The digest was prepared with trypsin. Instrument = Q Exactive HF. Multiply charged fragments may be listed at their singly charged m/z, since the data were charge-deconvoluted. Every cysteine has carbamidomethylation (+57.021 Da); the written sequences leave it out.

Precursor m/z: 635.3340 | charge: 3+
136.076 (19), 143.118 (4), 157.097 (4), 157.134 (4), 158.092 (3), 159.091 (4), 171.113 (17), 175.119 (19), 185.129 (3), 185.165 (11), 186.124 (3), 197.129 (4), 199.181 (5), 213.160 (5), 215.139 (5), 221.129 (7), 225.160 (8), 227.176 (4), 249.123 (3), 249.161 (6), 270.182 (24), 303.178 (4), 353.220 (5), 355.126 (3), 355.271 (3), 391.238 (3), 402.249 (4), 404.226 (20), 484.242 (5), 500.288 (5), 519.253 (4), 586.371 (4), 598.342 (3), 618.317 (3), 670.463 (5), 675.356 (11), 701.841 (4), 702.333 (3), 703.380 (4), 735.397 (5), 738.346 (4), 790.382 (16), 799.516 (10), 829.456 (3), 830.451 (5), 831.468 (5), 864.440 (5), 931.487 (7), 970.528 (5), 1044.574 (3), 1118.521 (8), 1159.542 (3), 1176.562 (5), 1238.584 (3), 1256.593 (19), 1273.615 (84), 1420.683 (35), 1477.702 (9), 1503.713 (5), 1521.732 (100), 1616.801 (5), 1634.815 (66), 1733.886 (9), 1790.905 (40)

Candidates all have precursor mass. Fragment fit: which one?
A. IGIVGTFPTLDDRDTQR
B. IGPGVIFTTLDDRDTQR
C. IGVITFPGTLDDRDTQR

The answer is IGVITFPGTLDDRDTQR, option C. Matched ions (b and y): 10 for A, 9 for B and 15 for C.

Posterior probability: 99%
Fragment assignments:
143.118: a2
157.097: internal GV
158.092: y1-NH3
171.113: b2
175.119: y1
185.165: internal VI-CO
197.129: internal IT-H2O
213.160: internal VI
215.139: internal IT
221.129: internal TF-CO
249.123: internal TF
270.182: b3
303.178: y2
404.226: y3
484.242: internal PGTLD
519.253: y4
675.356: y5
701.841: y12-H2O(2+)
702.333: y12-NH3(2+)
790.382: y6
1159.542: y10-NH3
1176.562: y10
1256.593: y11-NH3
1273.615: y11
1420.683: y12
1503.713: y13-H2O
1521.732: y13
1616.801: y14-H2O
1634.815: y14
1733.886: y15
1790.905: y16